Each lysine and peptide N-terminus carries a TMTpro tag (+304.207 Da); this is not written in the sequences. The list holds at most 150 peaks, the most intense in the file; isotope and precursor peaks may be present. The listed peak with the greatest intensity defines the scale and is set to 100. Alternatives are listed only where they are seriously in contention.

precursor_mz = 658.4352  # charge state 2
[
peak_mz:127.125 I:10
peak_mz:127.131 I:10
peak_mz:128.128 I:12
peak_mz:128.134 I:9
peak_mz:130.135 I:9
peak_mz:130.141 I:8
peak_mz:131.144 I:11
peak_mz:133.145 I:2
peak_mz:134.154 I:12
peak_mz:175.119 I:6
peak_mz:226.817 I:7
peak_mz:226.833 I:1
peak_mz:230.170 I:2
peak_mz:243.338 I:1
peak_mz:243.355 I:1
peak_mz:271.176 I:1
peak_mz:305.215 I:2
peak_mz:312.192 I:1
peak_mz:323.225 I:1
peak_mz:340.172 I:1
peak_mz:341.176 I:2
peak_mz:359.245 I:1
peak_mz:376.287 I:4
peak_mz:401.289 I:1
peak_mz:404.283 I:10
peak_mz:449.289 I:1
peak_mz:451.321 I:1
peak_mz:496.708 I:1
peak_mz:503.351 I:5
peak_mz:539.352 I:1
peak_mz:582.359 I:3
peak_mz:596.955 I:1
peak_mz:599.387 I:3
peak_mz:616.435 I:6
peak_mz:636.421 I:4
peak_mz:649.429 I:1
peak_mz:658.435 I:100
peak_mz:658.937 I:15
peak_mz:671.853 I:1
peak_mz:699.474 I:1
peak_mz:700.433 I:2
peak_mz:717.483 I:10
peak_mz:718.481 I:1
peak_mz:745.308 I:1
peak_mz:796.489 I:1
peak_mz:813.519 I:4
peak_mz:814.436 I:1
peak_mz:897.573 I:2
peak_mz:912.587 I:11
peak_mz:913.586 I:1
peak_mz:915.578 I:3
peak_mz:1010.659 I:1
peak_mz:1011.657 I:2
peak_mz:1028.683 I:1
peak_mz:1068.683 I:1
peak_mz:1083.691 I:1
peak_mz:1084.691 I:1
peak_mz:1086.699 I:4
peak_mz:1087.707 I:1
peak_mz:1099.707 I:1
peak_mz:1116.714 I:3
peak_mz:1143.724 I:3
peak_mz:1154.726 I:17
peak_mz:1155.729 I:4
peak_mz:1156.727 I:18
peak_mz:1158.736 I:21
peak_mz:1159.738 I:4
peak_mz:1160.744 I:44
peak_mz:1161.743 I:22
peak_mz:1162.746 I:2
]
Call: VVLTPTILR
Probability: 0.99
Not ruled out: none found
Modified residues: only the fixed ones
Monoisotopic mass: 1314.8560 Da
Precursor error: -0.1 ppm
Backbone bonds with an ion: 6 of 8
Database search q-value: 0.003
Neutral mass: 1314.856 Da
Matched peaks:
175.119: y1
401.289: y3
599.387: y5
700.433: y6
813.519: y7
912.587: y8
404.283: b1
503.351: b2
616.435: b3
717.483: b4
915.578: b6
271.176: y2-17
582.359: y5-17
796.489: y7-17
699.474: b4-18
897.573: b6-18
1010.659: b7-18
376.287: a1
649.429: p-18^2+
658.435: p^2+
312.192: internal LTP
305.215: intact tag
127.125: tag reporter
127.131: tag reporter
128.128: tag reporter
128.134: tag reporter
130.135: tag reporter
130.141: tag reporter
131.144: tag reporter
133.145: tag reporter
134.154: tag reporter
658.937: p^2+ isotope
718.481: b4 isotope
913.586: y8 isotope

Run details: The peptides result from digestion with trypsin. Data were collected on Orbitrap Fusion Lumos.